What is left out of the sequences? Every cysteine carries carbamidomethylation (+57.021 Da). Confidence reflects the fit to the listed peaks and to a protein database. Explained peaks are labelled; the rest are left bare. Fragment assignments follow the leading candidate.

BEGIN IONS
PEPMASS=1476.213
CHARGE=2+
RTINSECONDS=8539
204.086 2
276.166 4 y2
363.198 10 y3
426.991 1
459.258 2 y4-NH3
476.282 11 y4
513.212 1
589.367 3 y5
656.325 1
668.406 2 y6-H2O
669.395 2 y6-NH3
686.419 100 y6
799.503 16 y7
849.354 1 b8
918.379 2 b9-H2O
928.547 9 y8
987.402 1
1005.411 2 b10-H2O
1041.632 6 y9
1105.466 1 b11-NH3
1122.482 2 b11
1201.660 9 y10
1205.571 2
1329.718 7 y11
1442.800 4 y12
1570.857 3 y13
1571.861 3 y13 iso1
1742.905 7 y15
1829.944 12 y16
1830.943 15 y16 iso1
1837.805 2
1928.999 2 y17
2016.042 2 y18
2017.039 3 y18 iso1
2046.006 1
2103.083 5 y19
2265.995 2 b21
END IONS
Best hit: VSGWGNTM(ox)SSVSGDQLQCLEIPILSTR (98%)
Modifications: oxidation on M8
Matched intensity: 96%
Backbone bonds with an ion: 17 of 26
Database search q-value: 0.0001

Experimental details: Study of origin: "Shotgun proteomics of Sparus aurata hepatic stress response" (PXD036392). Species sampled: Sparus aurata. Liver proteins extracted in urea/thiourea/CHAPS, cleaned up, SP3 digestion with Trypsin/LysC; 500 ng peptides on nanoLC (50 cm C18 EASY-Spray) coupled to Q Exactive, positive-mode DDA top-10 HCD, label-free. The digesting enzyme was trypsin. The measurements were made on Q Exactive.